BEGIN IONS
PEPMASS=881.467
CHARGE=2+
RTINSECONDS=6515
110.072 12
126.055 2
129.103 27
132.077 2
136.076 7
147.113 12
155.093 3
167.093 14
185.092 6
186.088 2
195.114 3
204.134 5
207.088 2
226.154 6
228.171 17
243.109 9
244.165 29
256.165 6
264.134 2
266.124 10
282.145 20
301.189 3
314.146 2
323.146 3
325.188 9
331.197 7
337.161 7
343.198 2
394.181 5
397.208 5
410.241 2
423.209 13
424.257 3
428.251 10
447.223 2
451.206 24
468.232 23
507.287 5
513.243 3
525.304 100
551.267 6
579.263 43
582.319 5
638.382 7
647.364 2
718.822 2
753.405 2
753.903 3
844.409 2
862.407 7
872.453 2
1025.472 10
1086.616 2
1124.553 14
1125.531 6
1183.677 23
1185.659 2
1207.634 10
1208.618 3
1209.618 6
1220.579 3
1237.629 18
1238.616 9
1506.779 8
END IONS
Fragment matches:
- 525.304: y5
- 579.263: b5
- 244.165: y2
- 129.103: y1-H2O
- 451.206: b4
- 1183.677: y11
- 282.145: internal PPS
- 1237.629: b11
- 1124.553: b10
- 423.209: a4
- 110.072: immonium H
- 147.113: y1
- 266.124: internal HQ
- 428.251: y4
- 1025.472: b9
- 243.109: b2
- 638.382: y6
- 337.161: internal QAH
- 862.407: b8
- 331.197: y3
- 136.076: immonium Y
- 551.267: a5
- 226.154: y2-H2O
- 185.092: internal PS
- 507.287: y5-H2O
- 513.243: b9^2+
- 195.114: internal PP
- 447.223: internal PSVY
- 410.241: y4-H2O
- 264.134: internal PPS-H2O
- 314.146: b3
- 1086.616: y10
- 844.409: b8-H2O
- 647.364: y12-H2O^2+
- 872.453: prec-H2O^2+
Rank 1: (+57.02)-GQAHQPSVYVLPPSPK
Conf.: medium
Also possible: GQAH(+57.02)QPSVYVLPPSPK - very low
These differ only in where the modification sits.
Neutral mass: 1760.919 Da

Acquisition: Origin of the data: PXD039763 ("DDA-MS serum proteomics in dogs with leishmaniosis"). This sample is of Canis lupus familiaris origin. The sample: material: serum; extract: SCX elution 100 mM NH4HCO3. Proteolysis was carried out with trypsin. MS used: Q Exactive.